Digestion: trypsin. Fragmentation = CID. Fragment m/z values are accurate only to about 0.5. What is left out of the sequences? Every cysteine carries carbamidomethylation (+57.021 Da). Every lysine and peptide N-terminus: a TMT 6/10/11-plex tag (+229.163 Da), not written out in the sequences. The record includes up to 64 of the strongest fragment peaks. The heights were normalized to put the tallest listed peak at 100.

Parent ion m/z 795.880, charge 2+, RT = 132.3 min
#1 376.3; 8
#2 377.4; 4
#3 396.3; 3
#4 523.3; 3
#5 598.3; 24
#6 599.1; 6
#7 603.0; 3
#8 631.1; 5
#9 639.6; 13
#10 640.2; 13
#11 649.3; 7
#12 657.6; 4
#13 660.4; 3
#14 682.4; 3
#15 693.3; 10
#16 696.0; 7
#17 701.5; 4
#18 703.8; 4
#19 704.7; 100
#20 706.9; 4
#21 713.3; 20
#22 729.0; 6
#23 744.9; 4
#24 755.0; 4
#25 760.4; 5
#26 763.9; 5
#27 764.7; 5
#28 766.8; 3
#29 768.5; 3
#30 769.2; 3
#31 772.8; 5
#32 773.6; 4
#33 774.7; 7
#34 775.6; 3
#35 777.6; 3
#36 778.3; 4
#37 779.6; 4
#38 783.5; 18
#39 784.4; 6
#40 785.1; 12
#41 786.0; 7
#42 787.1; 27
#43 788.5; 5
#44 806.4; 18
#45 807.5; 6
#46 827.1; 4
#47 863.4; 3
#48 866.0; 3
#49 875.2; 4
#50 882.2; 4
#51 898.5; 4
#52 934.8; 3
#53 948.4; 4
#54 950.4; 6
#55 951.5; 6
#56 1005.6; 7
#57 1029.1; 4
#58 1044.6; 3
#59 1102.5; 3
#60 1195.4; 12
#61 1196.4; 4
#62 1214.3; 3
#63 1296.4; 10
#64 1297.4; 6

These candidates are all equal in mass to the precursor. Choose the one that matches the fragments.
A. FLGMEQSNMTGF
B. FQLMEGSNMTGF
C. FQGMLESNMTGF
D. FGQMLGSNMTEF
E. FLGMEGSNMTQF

D, sequence FGQMLGSNMTEF. The b and y ion matches total 5 for A, 3 for B, 7 for C, 12 for D and 9 for E.

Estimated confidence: firm, 99%
Labelled peaks: 785.1 y7, 1214.3 y11, 693.3 b4, 806.4 b5, 863.4 b6, 950.4 b7, 1195.4 b9, 1296.4 b10, 778.3 a5, 787.1 parent-H2O^2, 786.0 y7 13C, 807.5 b5 13C, 1297.4 b10 13C